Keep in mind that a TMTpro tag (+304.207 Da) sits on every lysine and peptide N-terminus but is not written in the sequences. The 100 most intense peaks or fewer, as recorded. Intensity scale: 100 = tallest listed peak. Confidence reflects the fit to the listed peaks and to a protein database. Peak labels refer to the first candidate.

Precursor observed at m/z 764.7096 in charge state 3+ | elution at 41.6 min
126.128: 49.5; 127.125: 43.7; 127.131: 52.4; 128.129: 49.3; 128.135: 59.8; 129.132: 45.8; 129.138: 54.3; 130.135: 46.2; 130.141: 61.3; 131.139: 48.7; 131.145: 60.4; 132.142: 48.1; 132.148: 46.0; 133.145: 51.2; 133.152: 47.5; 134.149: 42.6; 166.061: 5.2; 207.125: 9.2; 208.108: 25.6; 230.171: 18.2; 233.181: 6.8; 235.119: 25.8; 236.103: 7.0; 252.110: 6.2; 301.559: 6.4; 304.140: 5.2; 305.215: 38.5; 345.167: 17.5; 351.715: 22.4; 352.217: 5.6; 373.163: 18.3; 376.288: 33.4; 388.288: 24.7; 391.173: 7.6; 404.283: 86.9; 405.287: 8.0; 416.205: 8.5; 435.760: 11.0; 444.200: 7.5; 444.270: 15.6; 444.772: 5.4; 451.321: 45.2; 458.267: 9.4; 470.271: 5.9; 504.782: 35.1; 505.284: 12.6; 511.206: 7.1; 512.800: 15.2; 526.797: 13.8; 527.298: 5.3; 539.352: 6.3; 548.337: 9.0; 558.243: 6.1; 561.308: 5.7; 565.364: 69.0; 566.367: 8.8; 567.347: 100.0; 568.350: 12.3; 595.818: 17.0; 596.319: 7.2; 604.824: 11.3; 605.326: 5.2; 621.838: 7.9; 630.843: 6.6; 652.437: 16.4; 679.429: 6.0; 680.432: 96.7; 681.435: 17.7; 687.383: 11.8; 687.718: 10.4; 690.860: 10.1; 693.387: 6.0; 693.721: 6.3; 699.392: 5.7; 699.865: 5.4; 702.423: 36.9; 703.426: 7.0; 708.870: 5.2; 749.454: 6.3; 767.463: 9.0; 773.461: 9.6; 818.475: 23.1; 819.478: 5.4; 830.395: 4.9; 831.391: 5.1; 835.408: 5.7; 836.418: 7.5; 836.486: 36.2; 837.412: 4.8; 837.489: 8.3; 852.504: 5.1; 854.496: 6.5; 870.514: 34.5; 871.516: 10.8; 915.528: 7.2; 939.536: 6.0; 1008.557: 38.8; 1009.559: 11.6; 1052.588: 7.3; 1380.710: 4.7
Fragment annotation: 451.321 y1 +K; 565.364 y2 +N; 702.423 y3 +H; 351.715 y3++; 773.461 y4 +A; 870.514 y5 +P; 435.760 y5++; 404.283 b1 +V; 567.347 b2 +Y; 680.432 b3 +I; 767.463 b4 +S; 548.337 y2-NH3; 939.536 y6-H3PO4; 470.271 y6-H3PO4++; 630.843 y9-H3PO4++; 749.454 b4-H2O; 836.486 b5-H3PO4; 376.288 a1; 539.352 a2; 652.437 a3; 207.125 PH-CO internal; 235.119 PH internal; 252.110 HN internal; 305.215 intact tag; 126.128 reporter ion; 127.125 reporter ion; 127.131 reporter ion; 128.129 reporter ion; 128.135 reporter ion; 129.132 reporter ion; 129.138 reporter ion; 130.135 reporter ion; 130.141 reporter ion; 131.139 reporter ion; 131.145 reporter ion; 132.142 reporter ion; 132.148 reporter ion; 133.145 reporter ion; 133.152 reporter ion; 134.149 reporter ion; 352.217 y3++ iso1; 405.287 b1 iso1; 566.367 y2 iso1; 568.350 b2 iso1; 681.435 b3 iso1; 703.426 y3 iso1; 837.489 b5-H3PO4 iso1; 871.516 y5 iso1
Best match: VYISS(ph)PHSS(ph)PAHNK [0.90]
Elemental formula: C83[13C]14H154N22[15N]4O33P2; Calculated monoisotopic mass: 2291.0998 Da; Matched intensity: 75%; From protein: WD repeat-containing protein 11 (Wdr11, Q8K1X1); Residues: 201-214

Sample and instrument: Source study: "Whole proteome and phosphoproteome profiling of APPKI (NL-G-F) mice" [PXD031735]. Source species: Mus musculus. Conditions of this sample: material: brain. Proteolysis was carried out with trypsin. Recorded with HCD fragmentation (instrument: Q Exactive HF).